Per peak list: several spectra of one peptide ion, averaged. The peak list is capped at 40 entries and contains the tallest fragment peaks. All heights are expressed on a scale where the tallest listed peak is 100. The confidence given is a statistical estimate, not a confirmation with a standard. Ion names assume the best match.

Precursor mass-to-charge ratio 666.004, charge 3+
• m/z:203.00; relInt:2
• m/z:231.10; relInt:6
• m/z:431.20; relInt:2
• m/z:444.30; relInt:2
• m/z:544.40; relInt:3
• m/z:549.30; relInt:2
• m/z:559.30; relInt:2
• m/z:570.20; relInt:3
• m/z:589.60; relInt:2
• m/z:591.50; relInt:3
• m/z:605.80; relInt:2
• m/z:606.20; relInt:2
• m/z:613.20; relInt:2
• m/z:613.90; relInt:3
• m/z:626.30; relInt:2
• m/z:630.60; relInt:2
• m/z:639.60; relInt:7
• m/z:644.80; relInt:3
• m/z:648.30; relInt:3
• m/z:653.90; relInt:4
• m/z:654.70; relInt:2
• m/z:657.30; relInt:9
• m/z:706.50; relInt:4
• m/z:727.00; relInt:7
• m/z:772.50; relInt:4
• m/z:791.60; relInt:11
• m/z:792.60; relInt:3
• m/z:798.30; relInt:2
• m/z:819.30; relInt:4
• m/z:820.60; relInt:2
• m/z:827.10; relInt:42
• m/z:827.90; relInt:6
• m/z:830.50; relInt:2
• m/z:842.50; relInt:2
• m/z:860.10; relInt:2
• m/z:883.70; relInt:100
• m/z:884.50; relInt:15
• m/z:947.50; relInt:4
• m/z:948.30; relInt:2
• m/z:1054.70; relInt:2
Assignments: {"605.80": "y10 2+", "727.00": "y12 2+", "791.60": "y13 2+", "827.10": "y14 2+", "883.70": "y15 2+", "231.10": "b2", "544.40": "b5", "657.30": "b6"}
Matches: {"TEIAELELSLVNEEHNR": 0.99}
Chemical formula: C84H138N24O32 | Species: Schizosaccharomyces pombe | Order not fixed by the main ion series: T1-E2, L8-R17

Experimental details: Organism of origin: Schizosaccharomyces pombe. Ions fragmented via CID. Fragment m/z values are accurate only to about 0.5.